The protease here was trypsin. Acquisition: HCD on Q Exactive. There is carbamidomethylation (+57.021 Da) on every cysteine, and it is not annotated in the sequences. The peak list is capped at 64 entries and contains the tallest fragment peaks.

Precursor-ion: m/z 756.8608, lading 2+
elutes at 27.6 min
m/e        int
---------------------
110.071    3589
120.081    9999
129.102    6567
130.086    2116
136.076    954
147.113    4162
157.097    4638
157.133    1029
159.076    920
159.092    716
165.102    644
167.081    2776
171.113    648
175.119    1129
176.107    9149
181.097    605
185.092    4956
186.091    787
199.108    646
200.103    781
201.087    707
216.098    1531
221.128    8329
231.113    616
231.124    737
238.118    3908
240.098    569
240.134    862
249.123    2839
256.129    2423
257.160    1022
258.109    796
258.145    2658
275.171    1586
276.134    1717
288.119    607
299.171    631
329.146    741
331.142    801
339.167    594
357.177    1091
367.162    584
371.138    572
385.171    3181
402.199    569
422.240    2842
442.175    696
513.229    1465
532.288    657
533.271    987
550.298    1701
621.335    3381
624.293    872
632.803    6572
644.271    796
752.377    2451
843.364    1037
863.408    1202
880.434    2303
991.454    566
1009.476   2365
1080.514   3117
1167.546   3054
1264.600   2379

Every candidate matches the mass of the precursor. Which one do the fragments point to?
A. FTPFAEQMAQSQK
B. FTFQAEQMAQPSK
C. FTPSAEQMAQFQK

Pick C, FTPSAEQMAQFQK.

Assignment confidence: near certain, 99%
Explained peaks:
m/z 120.081: F immonium
m/z 129.102: y(1)-H2O
m/z 130.086: y(1)-NH3
m/z 147.113: y(1)
m/z 157.097: internal PS-CO
m/z 159.076: internal SA
m/z 167.081: internal PS-H2O
m/z 171.113: internal TP-CO
m/z 181.097: internal TP-H2O
m/z 185.092: internal PS
m/z 199.108: internal TP
m/z 200.103: internal AQ
m/z 201.087: internal AE
m/z 221.128: a(2)
m/z 231.113: b(2)-H2O
m/z 238.118: internal PSA-H2O
m/z 240.098: internal EQ-H2O
m/z 249.123: b(2)
m/z 256.129: internal PSA
m/z 257.160: y(2)-H2O
m/z 258.109: internal EQ
m/z 258.145: y(2)-NH3
m/z 275.171: y(2)
m/z 276.134: internal QF
m/z 288.119: internal SAE
m/z 329.146: internal AEQ
m/z 331.142: internal QMA
m/z 357.177: internal TPSA
m/z 385.171: internal PSAE
m/z 422.240: y(3)
m/z 513.229: internal PSAEQ
m/z 532.288: y(4)-H2O
m/z 533.271: y(4)-NH3
m/z 550.298: y(4)
m/z 621.335: y(5)
m/z 624.293: y(11)-NH3++
m/z 632.803: y(11)++
m/z 644.271: internal PSAEQM
m/z 752.377: y(6)
m/z 863.408: y(7)-NH3
m/z 880.434: y(7)
m/z 1009.476: y(8)
m/z 1080.514: y(9)
m/z 1167.546: y(10)
m/z 1264.600: y(11)